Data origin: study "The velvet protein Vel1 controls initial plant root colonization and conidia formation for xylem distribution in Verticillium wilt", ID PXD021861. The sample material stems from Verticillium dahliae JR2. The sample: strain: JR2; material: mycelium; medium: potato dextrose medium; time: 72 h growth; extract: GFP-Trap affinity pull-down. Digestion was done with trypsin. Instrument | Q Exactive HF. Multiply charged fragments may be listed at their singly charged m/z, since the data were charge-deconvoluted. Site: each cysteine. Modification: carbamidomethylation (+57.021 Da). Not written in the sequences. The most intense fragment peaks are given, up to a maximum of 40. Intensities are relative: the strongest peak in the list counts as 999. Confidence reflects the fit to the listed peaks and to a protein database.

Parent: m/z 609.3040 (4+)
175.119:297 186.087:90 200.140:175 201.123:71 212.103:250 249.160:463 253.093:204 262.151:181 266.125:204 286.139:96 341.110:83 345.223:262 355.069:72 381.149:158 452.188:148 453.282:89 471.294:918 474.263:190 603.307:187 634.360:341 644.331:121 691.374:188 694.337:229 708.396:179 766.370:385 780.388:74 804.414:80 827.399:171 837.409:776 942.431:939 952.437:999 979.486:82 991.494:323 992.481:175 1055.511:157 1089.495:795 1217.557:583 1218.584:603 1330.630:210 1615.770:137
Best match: KGTALYGQGDLLGAHDAYEEGLR
Conf.: 99%
Elemental formula: C106H164N30O36
Explained intensity: 64%
Backbone bonds with an ion: 15 of 22
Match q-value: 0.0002
Protein: STI1 domain-containing protein (BJF96_g9530, A0A2J8DBF0)
Position in protein: 78-100
Order not fixed by the main ion series: K1-L5, G9-D10, G13-A14, G21-L22
Peak assignments: 175.119 is y_1; 186.087 is GQ internal; 253.093 is HD internal; 266.125 is GAH internal; 286.139 is GDL internal; 345.223 is y_3; 381.149 is GAHD internal; 453.282 is b_5-H2O; 471.294 is b_5; 474.263 is y_4; 603.307 is y_5; 634.360 is b_6; 691.374 is b_7; 766.370 is y_6; 837.409 is y_7; 952.437 is y_8; 991.494 is b_10; 1089.495 is y_9; 1217.557 is y_11; 1330.630 is y_12; 1615.770 is y_15